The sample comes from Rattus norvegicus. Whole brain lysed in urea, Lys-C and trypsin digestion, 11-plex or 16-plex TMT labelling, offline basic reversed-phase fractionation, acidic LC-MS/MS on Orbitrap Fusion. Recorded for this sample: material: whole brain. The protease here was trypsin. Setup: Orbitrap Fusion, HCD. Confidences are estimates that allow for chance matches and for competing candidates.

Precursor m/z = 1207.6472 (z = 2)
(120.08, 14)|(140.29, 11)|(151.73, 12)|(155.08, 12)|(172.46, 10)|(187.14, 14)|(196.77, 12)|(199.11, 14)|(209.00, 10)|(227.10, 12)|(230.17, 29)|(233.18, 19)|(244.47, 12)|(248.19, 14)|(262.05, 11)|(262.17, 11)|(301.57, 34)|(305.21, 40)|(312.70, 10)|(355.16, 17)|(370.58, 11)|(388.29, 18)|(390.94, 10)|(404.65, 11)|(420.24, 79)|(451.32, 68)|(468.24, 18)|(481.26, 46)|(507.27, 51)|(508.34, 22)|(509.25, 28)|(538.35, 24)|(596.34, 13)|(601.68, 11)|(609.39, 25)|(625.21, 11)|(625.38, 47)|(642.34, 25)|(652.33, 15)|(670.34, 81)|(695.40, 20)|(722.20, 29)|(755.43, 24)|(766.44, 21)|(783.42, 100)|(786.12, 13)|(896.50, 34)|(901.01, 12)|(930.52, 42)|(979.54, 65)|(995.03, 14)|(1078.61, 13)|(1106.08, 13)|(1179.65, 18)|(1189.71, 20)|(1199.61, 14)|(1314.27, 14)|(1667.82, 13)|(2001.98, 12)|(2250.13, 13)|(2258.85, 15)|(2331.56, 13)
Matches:
#1 (tmtpro)-DSYLLTVTATDGTFSSK(tmtpro)	99%
Modified residues: a TMTpro tag on the N-terminus and a TMTpro tag on K17
Formula: C95[13C]14H174N20[15N]4O36
Precursor error: -3.1 ppm
Intensity explained: 52%
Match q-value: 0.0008
Species: Rattus norvegicus
Measured neutral mass: 2413.280 Da
Residues whose order the peaks leave open: T6-D11, G12-F14
Annotated peaks:
(120.08, 14) F immonium|(140.29, 11) unknown|(151.73, 12) unknown|(155.08, 12) unknown|(172.46, 10) unknown|(187.14, 14) unknown|(196.77, 12) unknown|(199.11, 14) unknown|(209.00, 10) unknown|(227.10, 12) unknown|(230.17, 29) unknown|(233.18, 19) unknown|(244.47, 12) unknown|(248.19, 14) unknown|(262.05, 11) unknown|(262.17, 11) unknown|(301.57, 34) unknown|(305.21, 40) whole tag|(312.70, 10) unknown|(355.16, 17) unknown|(370.58, 11) unknown|(388.29, 18) unknown|(390.94, 10) unknown|(404.65, 11) unknown|(420.24, 79) b1|(451.32, 68) y1|(468.24, 18) unknown|(481.26, 46) unknown|(507.27, 51) b2|(508.34, 22) unknown|(509.25, 28) unknown|(538.35, 24) y2|(596.34, 13) unknown|(601.68, 11) unknown|(609.39, 25) unknown|(625.21, 11) unknown|(625.38, 47) y3|(642.34, 25) a3|(652.33, 15) b3-H2O|(670.34, 81) b3|(695.40, 20) unknown|(722.20, 29) unknown|(755.43, 24) y4-NH3|(766.44, 21) unknown|(783.42, 100) b4|(786.12, 13) unknown|(896.50, 34) b5|(901.01, 12) unknown|(930.52, 42) y6|(979.54, 65) b6-H2O|(995.03, 14) unknown|(1078.61, 13) b7-H2O|(1106.08, 13) unknown|(1179.65, 18) b8-H2O|(1189.71, 20) unknown|(1199.61, 14) y9-H2O|(1314.27, 14) unknown|(1667.82, 13) unknown|(2001.98, 12) unknown|(2250.13, 13) unknown|(2258.85, 15) unknown|(2331.56, 13) unknown